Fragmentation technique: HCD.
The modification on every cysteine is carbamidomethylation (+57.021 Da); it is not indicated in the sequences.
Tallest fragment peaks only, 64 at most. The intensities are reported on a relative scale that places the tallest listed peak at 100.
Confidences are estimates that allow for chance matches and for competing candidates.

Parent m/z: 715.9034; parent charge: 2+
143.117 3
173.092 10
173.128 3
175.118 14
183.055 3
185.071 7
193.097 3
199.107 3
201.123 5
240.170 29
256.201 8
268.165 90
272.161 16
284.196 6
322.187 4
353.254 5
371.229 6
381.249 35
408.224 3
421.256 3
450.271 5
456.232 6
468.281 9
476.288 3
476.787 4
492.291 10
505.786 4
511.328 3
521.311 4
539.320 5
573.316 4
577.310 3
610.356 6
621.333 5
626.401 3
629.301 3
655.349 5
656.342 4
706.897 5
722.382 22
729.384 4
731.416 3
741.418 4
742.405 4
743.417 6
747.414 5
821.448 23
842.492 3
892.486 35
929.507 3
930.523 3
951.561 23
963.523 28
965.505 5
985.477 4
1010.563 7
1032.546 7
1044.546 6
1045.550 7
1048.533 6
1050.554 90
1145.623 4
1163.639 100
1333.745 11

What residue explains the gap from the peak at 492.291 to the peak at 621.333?
The two peaks differ by 129.042; this matches glutamate (E), residue mass 129.043.

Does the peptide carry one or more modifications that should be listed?
Yes, the peptide bears acetylation on the N-terminus.

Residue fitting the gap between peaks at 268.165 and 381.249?
The residue matching the gap of 113.084 is leucine or isoleucine (L/I), residue mass 113.084.

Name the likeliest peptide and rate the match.
[+42.0106]-PKLSAAVTEAFVR
Probability: 98%
Other contenders: none in contention

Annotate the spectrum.
y1 (175.12), y3 (421.26), y4 (492.29), y5 (621.33), y6 (722.38), y7 (821.45), y8 (892.49), y9 (963.52), y10 (1050.55), y11 (1163.64), b2 (268.17), b3 (381.25), b4 (468.28), b5 (539.32), b6 (610.36), y10-H2O (1032.55), y11-H2O (1145.62), y11-H2O++ (573.32), b4-H2O (450.27), b5-H2O (521.31), a2 (240.17), a3 (353.25), prec-H2O++ (706.90), internal LS-CO (173.13), internal LS (201.12), internal LSA (272.16)